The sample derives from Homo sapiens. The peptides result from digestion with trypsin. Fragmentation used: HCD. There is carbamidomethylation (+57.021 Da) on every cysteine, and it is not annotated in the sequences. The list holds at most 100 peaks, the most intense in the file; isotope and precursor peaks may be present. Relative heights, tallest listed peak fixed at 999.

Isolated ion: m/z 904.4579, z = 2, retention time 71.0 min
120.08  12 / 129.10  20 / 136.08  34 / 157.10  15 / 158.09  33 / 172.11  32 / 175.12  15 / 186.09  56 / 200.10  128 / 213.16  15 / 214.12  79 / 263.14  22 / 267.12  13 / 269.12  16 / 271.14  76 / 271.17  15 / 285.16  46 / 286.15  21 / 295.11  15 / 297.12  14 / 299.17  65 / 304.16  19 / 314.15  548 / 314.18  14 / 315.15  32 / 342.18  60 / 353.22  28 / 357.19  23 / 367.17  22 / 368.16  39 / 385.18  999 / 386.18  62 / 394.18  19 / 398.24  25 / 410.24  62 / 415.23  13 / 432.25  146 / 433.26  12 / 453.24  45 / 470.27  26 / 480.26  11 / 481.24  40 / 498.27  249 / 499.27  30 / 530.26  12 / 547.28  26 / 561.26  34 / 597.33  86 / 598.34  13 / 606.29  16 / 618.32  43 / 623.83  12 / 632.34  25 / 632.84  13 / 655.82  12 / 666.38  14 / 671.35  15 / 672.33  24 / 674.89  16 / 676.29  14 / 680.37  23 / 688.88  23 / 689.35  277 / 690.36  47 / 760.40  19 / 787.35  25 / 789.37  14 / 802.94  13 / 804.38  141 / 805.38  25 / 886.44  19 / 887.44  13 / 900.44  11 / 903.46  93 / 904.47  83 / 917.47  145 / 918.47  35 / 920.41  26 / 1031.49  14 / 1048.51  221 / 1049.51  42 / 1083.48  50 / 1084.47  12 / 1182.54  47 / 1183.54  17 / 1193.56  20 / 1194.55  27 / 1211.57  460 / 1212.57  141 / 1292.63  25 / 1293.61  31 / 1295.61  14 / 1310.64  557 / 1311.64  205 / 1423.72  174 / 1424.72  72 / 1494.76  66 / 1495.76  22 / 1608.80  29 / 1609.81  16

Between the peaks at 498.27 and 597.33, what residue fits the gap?
The peaks are 99.06 apart, matching valine (V) with residue mass 99.07.

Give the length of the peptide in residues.
It has 16 residues.

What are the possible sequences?
(carb)-GVNAIVYMIDAADREK
Match confidence: near certain

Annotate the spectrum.
* 432.25 = y3
* 547.28 = y4
* 618.32 = y5
* 689.35 = y6
* 804.38 = y7
* 917.47 = y8
* 1048.51 = y9
* 1211.57 = y10
* 606.29 = y10^2
* 1310.64 = y11
* 655.82 = y11^2
* 1423.72 = y12
* 1494.76 = y13
* 1608.80 = y14
* 200.10 = b2
* 314.15 = b3
* 385.18 = b4
* 498.27 = b5
* 597.33 = b6
* 760.40 = b7
* 129.10 = y1-H2O
* 415.23 = y3-NH3
* 530.26 = y4-NH3
* 671.35 = y6-H2O
* 672.33 = y6-NH3
* 787.35 = y7-NH3
* 900.44 = y8-NH3
* 1031.49 = y9-NH3
* 1193.56 = y10-H2O
* 1292.63 = y11-H2O
* 1293.61 = y11-NH3
* 297.12 = b3-NH3
* 367.17 = b4-H2O
* 368.16 = b4-NH3
* 480.26 = b5-H2O
* 481.24 = b5-NH3
* 172.11 = a2
* 286.15 = a3
* 357.19 = a4
* 470.27 = a5
* 158.09 = NA-CO internal
* 186.09 = NA internal
* 213.16 = IV internal
* 214.12 = VN internal
* 263.14 = VY internal
* 267.12 = YM-CO internal
* 285.16 = VNA internal
* 295.11 = YM internal
* 299.17 = NAI internal
* 394.18 = VYM internal
* 398.24 = VNAI internal
* 136.08 = Imm-Y
* 315.15 = b3 13C
* 386.18 = b4 13C
* 433.26 = y3 13C
* 499.27 = b5 13C
* 598.34 = b6 13C
* 690.36 = y6 13C
* 805.38 = y7 13C
* 918.47 = y8 13C
* 1049.51 = y9 13C
* 1194.55 = y10-H2O 13C
* 1212.57 = y10 13C
* 1311.64 = y11 13C
* 1424.72 = y12 13C
* 1495.76 = y13 13C
* 1609.81 = y14 13C

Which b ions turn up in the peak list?
b2, b3, b4, b5, b6 and b7.